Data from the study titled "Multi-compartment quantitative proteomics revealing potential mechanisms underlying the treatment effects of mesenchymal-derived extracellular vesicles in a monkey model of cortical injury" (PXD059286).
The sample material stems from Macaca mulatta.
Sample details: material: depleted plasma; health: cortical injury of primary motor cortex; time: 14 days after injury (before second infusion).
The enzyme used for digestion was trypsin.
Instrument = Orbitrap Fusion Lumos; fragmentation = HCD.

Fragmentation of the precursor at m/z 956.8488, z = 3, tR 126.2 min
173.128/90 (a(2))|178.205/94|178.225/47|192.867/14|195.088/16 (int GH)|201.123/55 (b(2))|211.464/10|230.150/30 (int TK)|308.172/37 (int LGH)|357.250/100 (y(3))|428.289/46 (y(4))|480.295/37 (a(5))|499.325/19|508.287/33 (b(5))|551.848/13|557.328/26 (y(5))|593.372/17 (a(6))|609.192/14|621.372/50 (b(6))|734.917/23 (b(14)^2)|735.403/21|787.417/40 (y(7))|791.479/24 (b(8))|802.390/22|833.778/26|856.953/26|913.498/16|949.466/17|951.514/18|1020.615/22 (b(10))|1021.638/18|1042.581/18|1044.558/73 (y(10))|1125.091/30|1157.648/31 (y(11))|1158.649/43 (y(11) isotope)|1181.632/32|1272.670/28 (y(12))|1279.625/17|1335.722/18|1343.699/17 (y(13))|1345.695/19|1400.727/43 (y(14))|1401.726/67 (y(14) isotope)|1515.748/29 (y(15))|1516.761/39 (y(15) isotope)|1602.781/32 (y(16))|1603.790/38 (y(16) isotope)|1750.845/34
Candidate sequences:
1) TVLGHLGITKVFSN[Deamidated]GADLSGITEEAPLK (0.98)
Chemical formula: C128H210N32O42
Calculated monoisotopic mass: 2867.5280 Da
Error: -1.2 ppm
Matched intensity: 67%
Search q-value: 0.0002
Order not fixed by the main ion series: T1-V2, L3-H5, G7-I8, T9-K10, V11-F12, S19-I21, T22-E23, P26-K28